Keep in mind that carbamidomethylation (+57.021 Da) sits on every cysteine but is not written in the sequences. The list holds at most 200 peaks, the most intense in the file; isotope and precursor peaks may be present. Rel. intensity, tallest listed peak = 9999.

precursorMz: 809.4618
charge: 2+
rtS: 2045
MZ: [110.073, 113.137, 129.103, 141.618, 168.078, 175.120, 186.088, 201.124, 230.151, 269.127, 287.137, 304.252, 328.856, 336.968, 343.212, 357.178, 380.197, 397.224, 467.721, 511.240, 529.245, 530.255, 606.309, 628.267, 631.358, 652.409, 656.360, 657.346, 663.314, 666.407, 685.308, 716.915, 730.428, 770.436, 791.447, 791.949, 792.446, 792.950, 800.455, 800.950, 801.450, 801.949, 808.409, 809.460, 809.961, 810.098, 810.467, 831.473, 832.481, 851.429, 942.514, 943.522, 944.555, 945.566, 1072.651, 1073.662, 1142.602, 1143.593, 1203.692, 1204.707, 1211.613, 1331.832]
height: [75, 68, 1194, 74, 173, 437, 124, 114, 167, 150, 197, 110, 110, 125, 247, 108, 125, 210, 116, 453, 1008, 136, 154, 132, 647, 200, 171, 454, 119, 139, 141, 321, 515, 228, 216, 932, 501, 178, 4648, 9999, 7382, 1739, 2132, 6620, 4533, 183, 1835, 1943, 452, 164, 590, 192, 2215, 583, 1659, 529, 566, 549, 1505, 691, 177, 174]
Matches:
1. QGTKMKLTVSAQGIR - 99%
Molecular formula: C68H124N22O21S
Calculated monoisotopic mass: 1616.9032 Da
Protein match: Protein FAM43A (FAM43A, Q8N2R8)
Protein's organism: Homo sapiens
Measured neutral mass: 1616.909 Da
Stretches of unproven order: Q1-G2, S10-I14
Explained peaks:
800.950 prec-NH3++
801.450 prec-NH3++ isotope
809.460 prec++
800.455 prec-H2O++
809.961 prec++ isotope
944.555 y9
831.473 y8
810.467 prec++ 2nd isotope
801.949 prec-NH3++ 2nd isotope
1072.651 y10
1203.692 y11
529.245 b5-NH3
631.358 y6
945.566 y9 isotope
1073.662 y10 isotope
730.428 y7
657.346 b6-NH3
832.481 y8 isotope
175.120 y1
716.915 y13++
770.436 b7-NH3
397.224 b4-H2O
287.137 b3
168.078 b2-H2O
656.360 b6-H2O
230.151 int. TK
269.127 b3-H2O
666.407 y12++
186.088 b2
201.124 int. TV

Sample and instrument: This one is from Homo sapiens. Proteolytic enzyme: trypsin. Fragmentation type: HCD.